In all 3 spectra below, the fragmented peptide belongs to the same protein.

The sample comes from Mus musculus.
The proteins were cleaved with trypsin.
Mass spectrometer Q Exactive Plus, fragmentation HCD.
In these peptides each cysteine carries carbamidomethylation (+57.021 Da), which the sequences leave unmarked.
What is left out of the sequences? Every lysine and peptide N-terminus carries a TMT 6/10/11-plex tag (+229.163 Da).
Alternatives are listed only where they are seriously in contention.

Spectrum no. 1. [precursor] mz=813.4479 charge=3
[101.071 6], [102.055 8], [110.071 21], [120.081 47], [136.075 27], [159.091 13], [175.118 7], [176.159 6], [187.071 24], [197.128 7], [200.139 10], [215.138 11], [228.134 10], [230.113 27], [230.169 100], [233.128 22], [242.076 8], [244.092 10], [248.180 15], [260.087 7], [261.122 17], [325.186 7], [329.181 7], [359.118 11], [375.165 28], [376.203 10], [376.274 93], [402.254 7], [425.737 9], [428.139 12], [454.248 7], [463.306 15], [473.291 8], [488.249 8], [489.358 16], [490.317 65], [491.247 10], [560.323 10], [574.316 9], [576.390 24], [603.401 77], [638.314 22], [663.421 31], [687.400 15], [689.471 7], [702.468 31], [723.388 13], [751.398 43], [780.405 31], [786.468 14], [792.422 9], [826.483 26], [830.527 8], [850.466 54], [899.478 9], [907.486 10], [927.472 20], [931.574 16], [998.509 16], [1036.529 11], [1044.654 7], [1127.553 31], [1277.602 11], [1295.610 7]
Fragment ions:
m/z 101.071: imm(Q)
m/z 102.055: imm(E)
m/z 120.081: imm(F)
m/z 187.071: internal GE
m/z 197.128: internal IT-H2O
m/z 200.139: internal QV-CO
m/z 215.138: internal IT
m/z 228.134: internal QV
m/z 230.113: internal TQ
m/z 230.169: whole tag
m/z 242.076: internal GDS-H2O
m/z 244.092: internal GEG
m/z 260.087: internal GDS
m/z 329.181: internal TQV
m/z 359.118: internal GEGD
m/z 376.274: y1
m/z 473.291: y2-NH3
m/z 490.317: y2
m/z 491.247: b2
m/z 574.316: b3-CH4SO
m/z 603.401: y3
m/z 638.314: b3
m/z 687.400: b4-CH4SO
m/z 702.468: y4
m/z 751.398: b4
m/z 786.468: b5-CH4SO
m/z 830.527: y5
m/z 850.466: b5
m/z 907.486: b6
m/z 931.574: y6
m/z 1036.529: b7
m/z 1044.654: y7
m/z 1277.602: b10-H2O
m/z 1295.610: b10
Call: NM[Oxidation]FLVGEGDSVITQVLNK
P(correct): 0.99

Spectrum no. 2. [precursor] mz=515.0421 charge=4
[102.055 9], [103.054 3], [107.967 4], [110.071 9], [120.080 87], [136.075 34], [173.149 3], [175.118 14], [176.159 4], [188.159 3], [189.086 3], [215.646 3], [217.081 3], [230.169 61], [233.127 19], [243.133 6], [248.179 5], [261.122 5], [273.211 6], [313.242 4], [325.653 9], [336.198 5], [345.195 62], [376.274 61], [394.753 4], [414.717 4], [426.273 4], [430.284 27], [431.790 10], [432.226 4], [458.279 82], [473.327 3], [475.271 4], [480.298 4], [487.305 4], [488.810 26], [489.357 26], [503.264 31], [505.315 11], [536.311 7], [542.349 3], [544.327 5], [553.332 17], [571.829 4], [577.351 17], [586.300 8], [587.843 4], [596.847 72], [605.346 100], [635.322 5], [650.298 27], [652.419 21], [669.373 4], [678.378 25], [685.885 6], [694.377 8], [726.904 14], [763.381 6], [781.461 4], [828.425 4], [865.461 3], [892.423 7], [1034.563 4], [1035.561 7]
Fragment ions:
m/z 102.055: imm(E)
m/z 120.080: imm(F)
m/z 136.075: imm(Y)
m/z 189.086: internal SE-CO
m/z 217.081: internal SE
m/z 230.169: whole tag
m/z 233.127: internal PY-CO
m/z 261.122: internal PY
m/z 345.195: b1
m/z 376.274: y1
m/z 430.284: a2
m/z 431.790: y3++
m/z 458.279: b2
m/z 480.298: y4-NH3++
m/z 487.305: y2-H2O
m/z 488.810: y4++
m/z 505.315: y2
m/z 544.327: y5-H2O++
m/z 553.332: y5++
m/z 577.351: a3
m/z 587.843: y6-H2O++
m/z 596.847: y6++
m/z 605.346: b3
m/z 669.373: y7-H2O++
m/z 678.378: y7++
m/z 726.904: y8++
m/z 865.461: b5
Call: DIFPYSENKEK
P(correct): 0.99

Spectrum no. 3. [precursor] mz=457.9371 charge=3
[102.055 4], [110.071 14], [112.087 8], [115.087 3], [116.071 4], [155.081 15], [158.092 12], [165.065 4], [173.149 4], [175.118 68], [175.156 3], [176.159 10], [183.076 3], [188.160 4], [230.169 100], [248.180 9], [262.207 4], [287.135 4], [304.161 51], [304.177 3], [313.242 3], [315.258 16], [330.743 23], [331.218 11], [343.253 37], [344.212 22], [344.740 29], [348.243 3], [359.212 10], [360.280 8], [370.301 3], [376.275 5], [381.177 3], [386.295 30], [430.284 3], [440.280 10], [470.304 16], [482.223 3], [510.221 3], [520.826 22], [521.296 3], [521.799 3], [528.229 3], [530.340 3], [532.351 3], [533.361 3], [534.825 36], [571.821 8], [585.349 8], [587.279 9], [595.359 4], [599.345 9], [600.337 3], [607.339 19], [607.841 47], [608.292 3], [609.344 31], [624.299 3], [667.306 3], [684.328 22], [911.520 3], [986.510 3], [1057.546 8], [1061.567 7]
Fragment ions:
m/z 102.055: imm(E)
m/z 112.087: imm(R-NH3)
m/z 158.092: y1-NH3
m/z 175.118: y1
m/z 230.169: whole tag
m/z 287.135: y2-NH3
m/z 304.161: y2
m/z 331.218: b1
m/z 344.740: b2++
m/z 381.177: internal PPGE
m/z 470.304: b5++
m/z 510.221: internal PPGEE
m/z 521.296: y7++
m/z 521.799: y7++ 13C
m/z 534.825: b6++
m/z 587.279: y5
m/z 599.345: b7++
m/z 667.306: y6-NH3
m/z 684.328: y6
Call: TKPPGEER
P(correct): 0.99

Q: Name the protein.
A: PC4 and SFRS1-interacting protein (Psip1, Q99JF8).

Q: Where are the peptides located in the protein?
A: DIFPYSENKEK (57-67), NMFLVGEGDSVITQVLNK (423-440), TKPPGEER (508-515).

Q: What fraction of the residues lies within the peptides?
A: The coverage comes to 37 of 528 residues, or 7%.